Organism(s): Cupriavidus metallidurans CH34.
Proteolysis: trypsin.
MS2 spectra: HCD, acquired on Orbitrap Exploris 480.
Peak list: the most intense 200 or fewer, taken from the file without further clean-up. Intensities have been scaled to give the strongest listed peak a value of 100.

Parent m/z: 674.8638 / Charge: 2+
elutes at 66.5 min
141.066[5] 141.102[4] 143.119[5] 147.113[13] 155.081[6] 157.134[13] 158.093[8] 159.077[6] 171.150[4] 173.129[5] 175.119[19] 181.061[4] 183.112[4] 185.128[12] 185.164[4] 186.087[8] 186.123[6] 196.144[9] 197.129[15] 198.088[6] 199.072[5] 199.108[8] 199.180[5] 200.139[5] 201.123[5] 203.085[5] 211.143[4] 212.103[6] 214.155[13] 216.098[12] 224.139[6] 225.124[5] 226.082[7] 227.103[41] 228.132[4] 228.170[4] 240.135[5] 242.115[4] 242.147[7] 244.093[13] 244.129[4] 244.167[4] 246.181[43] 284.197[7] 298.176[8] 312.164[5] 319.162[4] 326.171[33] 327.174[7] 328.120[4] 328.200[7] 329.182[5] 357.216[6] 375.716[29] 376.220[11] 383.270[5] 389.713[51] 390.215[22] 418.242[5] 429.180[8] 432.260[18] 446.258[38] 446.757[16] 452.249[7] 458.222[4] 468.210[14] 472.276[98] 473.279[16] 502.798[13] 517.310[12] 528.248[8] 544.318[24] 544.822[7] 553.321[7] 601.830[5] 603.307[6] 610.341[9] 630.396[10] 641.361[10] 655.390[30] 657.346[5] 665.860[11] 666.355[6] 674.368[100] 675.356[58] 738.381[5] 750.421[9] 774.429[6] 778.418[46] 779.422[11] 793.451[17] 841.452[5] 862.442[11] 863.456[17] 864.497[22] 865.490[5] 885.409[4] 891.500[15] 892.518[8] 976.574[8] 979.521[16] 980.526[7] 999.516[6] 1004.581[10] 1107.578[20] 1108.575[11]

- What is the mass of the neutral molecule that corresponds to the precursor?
  1347.713 Da; that is (m/z − 1.00728) times 2.

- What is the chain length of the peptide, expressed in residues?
  The peptide is 12 residues long.

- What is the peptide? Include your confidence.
  1. QLQDAYIVAATR (prob. 99%)

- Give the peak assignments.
  y1 at 175.12, y4 at 418.24, y5 at 517.31, y6 at 630.40, y7 at 793.45, y8 at 864.50, y9 at 979.52, y10 at 1107.58, b2 at 242.15, y1-17 at 158.09, y11-18^2 at 601.83, b2-18 at 224.14, b2-17 at 225.12, b4-17 at 468.21, a2 at 214.16, precursor-18^2 at 665.86, y9 M+1 at 980.53, y10 M+1 at 1108.58

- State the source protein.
  acetyl-CoA C-acyltransferase (fadA, Q1LRF3), residues 3 to 14.